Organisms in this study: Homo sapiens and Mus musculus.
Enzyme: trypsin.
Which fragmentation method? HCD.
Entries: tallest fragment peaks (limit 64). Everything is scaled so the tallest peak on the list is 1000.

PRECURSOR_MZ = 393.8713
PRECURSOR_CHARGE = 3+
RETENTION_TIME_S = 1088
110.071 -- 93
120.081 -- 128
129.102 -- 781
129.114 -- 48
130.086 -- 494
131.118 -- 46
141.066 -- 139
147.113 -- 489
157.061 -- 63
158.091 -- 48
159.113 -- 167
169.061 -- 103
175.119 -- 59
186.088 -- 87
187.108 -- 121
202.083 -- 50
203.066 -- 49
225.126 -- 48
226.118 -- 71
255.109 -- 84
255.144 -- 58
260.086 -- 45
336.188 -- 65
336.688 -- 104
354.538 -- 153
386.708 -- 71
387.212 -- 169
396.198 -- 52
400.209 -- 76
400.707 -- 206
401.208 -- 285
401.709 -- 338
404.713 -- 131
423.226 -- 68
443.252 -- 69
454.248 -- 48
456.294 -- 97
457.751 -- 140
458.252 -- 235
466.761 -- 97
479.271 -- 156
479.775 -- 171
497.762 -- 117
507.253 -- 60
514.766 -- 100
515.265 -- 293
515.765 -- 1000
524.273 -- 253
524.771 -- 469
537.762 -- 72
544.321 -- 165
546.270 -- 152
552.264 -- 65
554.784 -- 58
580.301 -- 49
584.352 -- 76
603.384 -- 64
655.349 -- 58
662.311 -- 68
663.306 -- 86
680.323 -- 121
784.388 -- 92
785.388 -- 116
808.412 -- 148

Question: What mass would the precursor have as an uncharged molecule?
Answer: 1178.592 Da, i.e. (m/z − 1.00728) × 3.

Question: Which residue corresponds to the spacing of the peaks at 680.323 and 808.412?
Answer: Here the gap is 128.089, a match for lysine (K) with its residue mass of 128.095.

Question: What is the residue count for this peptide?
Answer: The peptide is 10 residues long.

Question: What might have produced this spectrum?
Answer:
* ANSVKQEFEK (confidence 0.99)

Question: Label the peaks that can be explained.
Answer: 129.102 is y1-H2O, 130.086 is y1-NH3, 147.113 is y1, 546.270 is y9-NH3++, 808.412 is y6, 404.713 is y6++, 120.081 is immonium F, 680.323 is y5, 497.762 is y8++, 169.061 is b2-NH3, 186.088 is b2, 255.109 is b3-H2O, 423.226 is y3, 662.311 is y5-H2O, 552.264 is y4, 554.784 is y9++, 396.198 is y6-NH3++, 158.091 is a2, 454.248 is y7++

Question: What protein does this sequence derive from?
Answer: Cullin-associated NEDD8-dissociated protein 1 (CAND1, Q86VP6, Homo sapiens), residues 1159 to 1168; the same sequence is also encoded elsewhere (other genes: 1).

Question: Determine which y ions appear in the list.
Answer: y1, y3, y4, y5, y6, y7, y8 and y9.